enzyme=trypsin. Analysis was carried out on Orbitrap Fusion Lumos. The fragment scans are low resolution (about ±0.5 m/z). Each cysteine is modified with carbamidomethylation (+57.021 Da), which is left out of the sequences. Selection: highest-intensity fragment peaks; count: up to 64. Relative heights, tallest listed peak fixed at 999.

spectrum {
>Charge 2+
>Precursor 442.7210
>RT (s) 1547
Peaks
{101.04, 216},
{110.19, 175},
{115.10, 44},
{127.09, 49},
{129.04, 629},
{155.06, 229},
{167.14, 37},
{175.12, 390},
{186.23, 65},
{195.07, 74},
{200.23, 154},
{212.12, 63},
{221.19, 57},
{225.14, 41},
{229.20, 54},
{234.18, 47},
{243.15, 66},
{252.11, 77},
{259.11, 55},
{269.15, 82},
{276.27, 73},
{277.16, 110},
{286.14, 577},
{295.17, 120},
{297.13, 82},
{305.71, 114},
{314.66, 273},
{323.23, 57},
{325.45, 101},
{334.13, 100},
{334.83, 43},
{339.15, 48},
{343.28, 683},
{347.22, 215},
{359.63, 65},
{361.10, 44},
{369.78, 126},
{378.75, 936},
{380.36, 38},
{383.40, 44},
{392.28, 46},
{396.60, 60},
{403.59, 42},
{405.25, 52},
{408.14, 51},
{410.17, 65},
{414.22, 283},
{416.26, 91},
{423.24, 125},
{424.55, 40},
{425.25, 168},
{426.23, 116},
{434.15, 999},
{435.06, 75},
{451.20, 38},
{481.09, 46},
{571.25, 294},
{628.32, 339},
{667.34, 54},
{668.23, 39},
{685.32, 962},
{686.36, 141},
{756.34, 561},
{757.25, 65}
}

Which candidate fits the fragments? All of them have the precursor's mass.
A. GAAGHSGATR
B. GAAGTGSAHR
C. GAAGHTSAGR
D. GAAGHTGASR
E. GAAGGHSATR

The answer is E, GAAGGHSATR. Count the b and y ions that match: 14 for A, 11 for B, 10 for C, 11 for D and 17 for E.

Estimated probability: 0.99
Fragment assignments: {"y7": 685.32, "y8^2": 378.75, "y7^2": 343.28, "b2": 129.04, "y5^2": 286.14, "y8": 756.34, "y1": 175.12, "y6": 628.32, "y5": 571.25, "y9^2": 414.22, "y6^2": 314.66, "a2": 101.04, "y3": 347.22, "immonium H": 110.19, "b3": 200.23, "y7+i": 686.36, "y8-H2O^2": 369.78, "a6": 423.24, "y5-H2O^2": 277.16, "y7-H2O^2": 334.13, "y4-H2O": 416.26, "y2": 276.27, "y8+i": 757.25, "y2-NH3": 259.11, "a4": 229.20, "y7-H2O": 667.34, "b6": 451.20}